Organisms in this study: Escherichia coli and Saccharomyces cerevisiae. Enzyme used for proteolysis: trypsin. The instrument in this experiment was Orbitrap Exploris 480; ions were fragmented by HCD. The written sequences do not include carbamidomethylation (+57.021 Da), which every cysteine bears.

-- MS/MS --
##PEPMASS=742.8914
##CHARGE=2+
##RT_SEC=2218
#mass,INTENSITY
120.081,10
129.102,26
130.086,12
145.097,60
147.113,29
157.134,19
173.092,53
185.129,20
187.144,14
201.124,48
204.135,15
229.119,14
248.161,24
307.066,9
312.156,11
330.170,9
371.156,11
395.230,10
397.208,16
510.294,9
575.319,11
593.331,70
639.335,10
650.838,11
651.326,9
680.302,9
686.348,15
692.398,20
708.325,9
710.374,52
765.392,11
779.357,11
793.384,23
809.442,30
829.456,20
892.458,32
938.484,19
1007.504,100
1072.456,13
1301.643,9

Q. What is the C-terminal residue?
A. K, that is, lysine.

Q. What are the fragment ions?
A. y1 +K (147.113); y2 +T (248.161); y3 +F (395.230); y5 +PT (593.331); y6 +V (692.398); y7 +H (829.456); y11++ (650.838); y12++ +A (686.348); b2 +LA (185.129); b7 (793.384); b8 +V (892.458); y1-H2O (129.102); y1-NH3 (130.086); y5-H2O (575.319); a2 (157.134); a7 (765.392); immonium F (120.081)

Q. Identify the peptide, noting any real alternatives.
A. LAENDLHVPTFTK
Estimated probability: 99%
Also possible: -

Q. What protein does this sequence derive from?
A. NADH-quinone oxidoreductase subunit C/D (nuoC, Q8XCW9, Escherichia coli), residues 117 to 129.